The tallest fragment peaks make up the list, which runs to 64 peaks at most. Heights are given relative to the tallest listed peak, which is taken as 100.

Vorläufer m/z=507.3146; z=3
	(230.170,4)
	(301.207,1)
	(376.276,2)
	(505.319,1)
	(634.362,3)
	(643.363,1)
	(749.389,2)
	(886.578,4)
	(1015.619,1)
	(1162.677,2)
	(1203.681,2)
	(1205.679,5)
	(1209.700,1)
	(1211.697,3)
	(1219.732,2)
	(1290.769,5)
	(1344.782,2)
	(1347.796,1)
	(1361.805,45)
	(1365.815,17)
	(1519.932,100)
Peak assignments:
y1	376.276
y2	505.319
y3	634.362
y4	749.389
y6	1219.732
b1	301.207
b4	886.578
b5	1015.619
parent	1519.932
intact tag	230.170
Candidate: (+229.16)-ALK(+229.16)DEEK(+229.16)
Confidence: 90%
Mods: a TMT 6/10/11-plex tag on the N-terminus, a TMT 6/10/11-plex tag on K3 and a TMT 6/10/11-plex tag on K7 | Molecular formula: C59[13C]12H121N12[15N]3O20 | Share of listed intensity explained: 58% | Backbone bonds with an ion: 5 of 6 | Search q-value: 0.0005

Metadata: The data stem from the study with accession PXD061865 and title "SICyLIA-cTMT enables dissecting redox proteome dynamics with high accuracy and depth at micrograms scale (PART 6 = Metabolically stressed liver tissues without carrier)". Taxon: Mus musculus. Sample conditions: strain: C57BL/6J background; material: liver; tmt channels: wild type and ob/ob mouse livers. Digestion protease: trypsin. The instrument in this experiment was Orbitrap Fusion Lumos. These are deconvoluted peaks, so an ion of higher charge, the precursor included, can appear at its 1+ m/z.